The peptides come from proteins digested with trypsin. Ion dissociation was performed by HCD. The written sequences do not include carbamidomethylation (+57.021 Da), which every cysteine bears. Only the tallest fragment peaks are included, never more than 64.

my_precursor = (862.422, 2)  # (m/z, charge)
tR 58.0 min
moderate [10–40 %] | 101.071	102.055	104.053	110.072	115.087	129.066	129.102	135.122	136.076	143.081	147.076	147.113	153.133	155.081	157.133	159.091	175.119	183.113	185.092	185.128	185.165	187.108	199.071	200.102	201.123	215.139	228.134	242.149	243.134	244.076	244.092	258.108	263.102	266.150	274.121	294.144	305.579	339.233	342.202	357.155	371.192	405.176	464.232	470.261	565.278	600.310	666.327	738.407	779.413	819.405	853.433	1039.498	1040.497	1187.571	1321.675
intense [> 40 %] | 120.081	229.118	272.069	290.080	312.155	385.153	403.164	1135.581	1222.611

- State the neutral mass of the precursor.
  Evaluating 2 × (m/z − 1.00728) gives 1722.829 Da.

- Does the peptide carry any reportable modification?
  No.

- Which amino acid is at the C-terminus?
  Residue: lysine (K).

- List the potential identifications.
  ECLVSPSTAITTWMK
How sure: 0.99

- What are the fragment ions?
  b(2) (290.080); b(2)-H2O (272.069); y(10) (1135.581); y(11) (1222.611); b(3)-H2O (385.153); b(3) (403.164); y(1)-H2O (129.102); y(5) (666.327); y(12) (1321.675); internal VSPS (371.192); y(4) (565.278); imm(M) (104.053); imm(W) (159.091); b(10)-H2O (1040.497); y(1) (147.113); internal PSTAI (470.261); a(1) (102.055); y(3) (464.232); y(6) (779.413)

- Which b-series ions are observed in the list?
  b2 and b3.

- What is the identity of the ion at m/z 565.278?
  mz=565.278; ion=y(4); description=the last 4 residues (TWMK), charge 1+

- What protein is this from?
  Titin (Ttn, A2ASS6), residues 12928 to 12942.